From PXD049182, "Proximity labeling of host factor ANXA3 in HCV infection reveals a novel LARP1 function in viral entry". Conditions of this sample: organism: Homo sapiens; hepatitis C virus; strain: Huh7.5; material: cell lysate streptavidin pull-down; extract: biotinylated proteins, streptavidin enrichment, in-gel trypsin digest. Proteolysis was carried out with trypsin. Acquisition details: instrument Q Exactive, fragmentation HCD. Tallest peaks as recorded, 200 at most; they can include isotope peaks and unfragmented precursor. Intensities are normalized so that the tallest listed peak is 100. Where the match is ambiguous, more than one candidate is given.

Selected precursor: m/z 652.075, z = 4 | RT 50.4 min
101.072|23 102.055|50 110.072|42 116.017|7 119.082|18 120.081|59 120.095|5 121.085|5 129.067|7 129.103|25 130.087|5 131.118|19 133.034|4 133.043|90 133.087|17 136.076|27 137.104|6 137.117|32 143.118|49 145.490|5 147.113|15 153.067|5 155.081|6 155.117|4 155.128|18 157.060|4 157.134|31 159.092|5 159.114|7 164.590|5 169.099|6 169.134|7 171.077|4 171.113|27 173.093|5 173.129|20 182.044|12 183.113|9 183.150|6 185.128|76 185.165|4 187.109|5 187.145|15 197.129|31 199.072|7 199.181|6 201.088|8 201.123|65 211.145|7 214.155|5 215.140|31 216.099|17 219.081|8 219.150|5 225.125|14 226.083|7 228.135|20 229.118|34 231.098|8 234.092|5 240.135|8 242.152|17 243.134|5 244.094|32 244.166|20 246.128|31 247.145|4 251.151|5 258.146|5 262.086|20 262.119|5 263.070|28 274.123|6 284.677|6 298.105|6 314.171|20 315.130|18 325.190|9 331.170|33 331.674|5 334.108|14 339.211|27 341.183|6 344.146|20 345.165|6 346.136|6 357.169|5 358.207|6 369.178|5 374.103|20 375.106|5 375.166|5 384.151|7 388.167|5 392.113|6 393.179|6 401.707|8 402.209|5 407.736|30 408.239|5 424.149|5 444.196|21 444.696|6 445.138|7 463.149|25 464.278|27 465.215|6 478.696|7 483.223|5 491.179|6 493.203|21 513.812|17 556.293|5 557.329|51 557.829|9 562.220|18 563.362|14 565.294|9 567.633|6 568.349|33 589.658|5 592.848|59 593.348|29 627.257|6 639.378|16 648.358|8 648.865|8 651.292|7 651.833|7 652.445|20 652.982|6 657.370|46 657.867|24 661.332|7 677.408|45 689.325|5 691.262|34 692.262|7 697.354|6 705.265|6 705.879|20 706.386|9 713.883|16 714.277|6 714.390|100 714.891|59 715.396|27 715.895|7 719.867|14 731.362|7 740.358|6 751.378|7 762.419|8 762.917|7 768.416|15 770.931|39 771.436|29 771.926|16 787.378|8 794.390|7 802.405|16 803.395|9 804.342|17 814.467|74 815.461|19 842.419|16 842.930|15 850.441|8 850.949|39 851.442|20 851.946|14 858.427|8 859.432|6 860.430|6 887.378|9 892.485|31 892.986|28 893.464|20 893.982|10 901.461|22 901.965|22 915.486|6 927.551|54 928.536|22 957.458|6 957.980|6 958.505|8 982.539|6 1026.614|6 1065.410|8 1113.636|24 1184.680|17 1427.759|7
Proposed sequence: VEDM(ox)AELTC(cam)LNEASVLHNLK(+8)ER(+10) (near certain, 99%)
PTMs: oxidation on M4, carbamidomethylation on C9, a heavy SILAC label on K20 and a heavy SILAC label on R22
Calculated mass: 2604.2643 Da
Share of listed intensity explained: 58%
Backbone bonds with an ion: 19 of 21
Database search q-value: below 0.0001
From protein: Myosin-9 (MYH9, P35579)
Neutral mass: 2604.271 Da
Order not shown by the fragments: V1-E2, L19-K20
Labelled peaks: 102.055 imm. E, 110.072 imm. H, 133.043 imm. C(cam), 159.114 internal SV-CO, 169.099 internal SV-H2O, 173.093 internal AE-CO, 185.128 y1, 187.109 internal SV, 187.145 internal LT-CO, 197.129 internal LT-H2O, 201.088 internal AE, 201.123 a2, 215.140 internal LT, 216.099 internal NE-CO, 219.081 internal M(ox)A, 225.125 internal EL-H2O, 226.083 internal NE-H2O, 228.135 internal LN, 229.118 b2, 234.092 internal TC(cam)-CO, 240.135 internal ASV-H2O, 243.134 internal EL, 244.094 internal NE, 246.128 internal C(cam)L-CO, 251.151 internal LH, 258.146 internal ASV, 262.086 internal TC(cam), 263.070 internal DM(ox), 274.123 internal C(cam)L, 314.171 y2, 315.130 internal NEA, 334.108 internal DM(ox)A, 339.211 y5^2, 344.146 b3, 374.103 internal EDM(ox)-H2O, 375.106 internal EDM(ox)-H2O M+1, 388.167 internal C(cam)LN, 392.113 internal EDM(ox), 407.736 y6^2, 408.239 y6^2 M+1, 463.149 internal EDM(ox)A, 464.278 y7^2, 491.179 b4, 513.812 y8^2, 557.329 y9^2, 557.829 y9^2 M+1, 562.220 b5, 563.362 y4, 567.633 y14^3, 592.848 y10^2, 593.348 y10^2 M+1, 648.358 y11-H2O^2, 648.865 y11-H2O^2 M+1, 657.370 y11^2, 657.867 y11^2 M+1, 677.408 y5, 691.262 b6, 692.262 b6 M+1, 705.879 y12-NH3^2, 706.386 y12-NH3^2 M+1, 714.390 y12^2, 714.891 y12^2 M+1, 715.396 y12^2 M+2, 715.895 y12^2 M+3, 762.419 y13-NH3^2, 762.917 y13-NH3^2 M+1, 770.931 y13^2, 771.436 y13^2 M+1, 804.342 b7, 814.467 y6, 850.949 y14^2, 887.378 b8-H2O, 901.461 y15^2, 901.965 y15^2 M+1, 927.551 y7, 1026.614 y8, 1184.680 y10, 1427.759 y12